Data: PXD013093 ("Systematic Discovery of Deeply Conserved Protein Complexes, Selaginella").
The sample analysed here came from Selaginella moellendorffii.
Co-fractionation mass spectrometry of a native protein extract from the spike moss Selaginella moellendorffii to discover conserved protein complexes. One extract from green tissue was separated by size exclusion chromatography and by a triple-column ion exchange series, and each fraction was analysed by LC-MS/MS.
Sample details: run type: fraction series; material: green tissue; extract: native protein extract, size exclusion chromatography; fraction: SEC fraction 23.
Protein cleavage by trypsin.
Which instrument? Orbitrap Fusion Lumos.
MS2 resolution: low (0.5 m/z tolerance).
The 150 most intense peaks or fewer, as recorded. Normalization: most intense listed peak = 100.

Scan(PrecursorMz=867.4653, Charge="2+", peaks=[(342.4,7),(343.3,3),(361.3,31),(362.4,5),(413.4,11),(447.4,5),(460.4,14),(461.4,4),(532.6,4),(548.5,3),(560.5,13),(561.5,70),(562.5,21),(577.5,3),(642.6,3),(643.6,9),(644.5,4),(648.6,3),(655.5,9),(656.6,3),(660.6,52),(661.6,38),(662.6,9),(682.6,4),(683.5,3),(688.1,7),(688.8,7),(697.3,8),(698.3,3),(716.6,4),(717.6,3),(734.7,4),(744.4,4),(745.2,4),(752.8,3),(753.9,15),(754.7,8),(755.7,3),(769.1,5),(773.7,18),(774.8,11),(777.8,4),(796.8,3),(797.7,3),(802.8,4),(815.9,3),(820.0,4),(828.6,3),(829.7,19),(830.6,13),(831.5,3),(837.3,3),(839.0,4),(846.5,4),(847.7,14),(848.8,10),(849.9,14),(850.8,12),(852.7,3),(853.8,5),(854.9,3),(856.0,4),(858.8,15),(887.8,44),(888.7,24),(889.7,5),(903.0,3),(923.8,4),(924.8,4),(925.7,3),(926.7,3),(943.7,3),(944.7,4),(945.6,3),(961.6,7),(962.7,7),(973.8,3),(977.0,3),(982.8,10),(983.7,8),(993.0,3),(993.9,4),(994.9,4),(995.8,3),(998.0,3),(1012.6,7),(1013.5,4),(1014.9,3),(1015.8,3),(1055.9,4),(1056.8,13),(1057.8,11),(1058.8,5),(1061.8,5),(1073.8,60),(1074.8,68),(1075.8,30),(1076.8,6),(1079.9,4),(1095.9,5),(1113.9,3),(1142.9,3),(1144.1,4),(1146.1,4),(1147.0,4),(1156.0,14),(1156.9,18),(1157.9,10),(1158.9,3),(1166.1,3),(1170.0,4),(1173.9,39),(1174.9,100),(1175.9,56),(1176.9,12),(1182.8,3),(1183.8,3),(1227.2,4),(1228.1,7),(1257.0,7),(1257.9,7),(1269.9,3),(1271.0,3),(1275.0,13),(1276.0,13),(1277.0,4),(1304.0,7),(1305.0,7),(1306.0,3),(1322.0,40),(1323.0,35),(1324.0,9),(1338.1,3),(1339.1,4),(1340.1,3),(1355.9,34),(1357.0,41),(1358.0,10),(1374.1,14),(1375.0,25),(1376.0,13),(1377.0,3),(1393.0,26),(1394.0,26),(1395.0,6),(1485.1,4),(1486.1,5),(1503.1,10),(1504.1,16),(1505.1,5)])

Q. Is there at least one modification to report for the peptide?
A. No, nothing to report.

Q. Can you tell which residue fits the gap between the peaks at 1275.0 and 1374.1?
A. The gap amounts to 99.1; the matching residue is valine (V) at residue mass 99.1.

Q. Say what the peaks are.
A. 361.3 y3; 460.4 y4; 561.5 y5; 660.6 y6; 773.7 y7; 887.8 y8; 1073.8 y9; 1174.9 y10; 1322.0 y11; 1393.0 y12; 697.3 y12 2+; 753.9 y13 2+; 342.4 b3; 413.4 b4; 560.5 b5; 847.7 b7; 961.6 b8; 1074.8 b9; 1173.9 b10; 1275.0 b11; 1374.1 b12; 1503.1 b13; 642.6 y6-H2O; 1055.9 y9-H2O; 1375.0 y12-H2O; 829.7 b7-H2O; 943.7 b8-H2O; 944.7 b8-NH3; 1257.0 b11-H2O; 1355.9 b12-H2O; 1485.1 b13-H2O; 532.6 a5; 643.6 b6-H2O or y6-NH3; 1056.8 b9-H2O or y9-NH3; 1156.9 b10-NH3 or y10-H2O; 858.8 precursor-H2O 2+; 362.4 y3 iso1; 461.4 y4 iso1; 562.5 y5 iso1; 774.8 y7 iso1; 830.6 b7-H2O iso1; 848.8 b7 iso1; 888.7 y8 iso1; 1075.8 b9 iso1; 1175.9 y10 iso1; 1276.0 b11 iso1; 1323.0 y11 iso1; 1376.0 y12-H2O iso1; 1394.0 y12 iso1

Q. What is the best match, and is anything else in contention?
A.
1. DLIAFTWNIVTVEGR | 0.99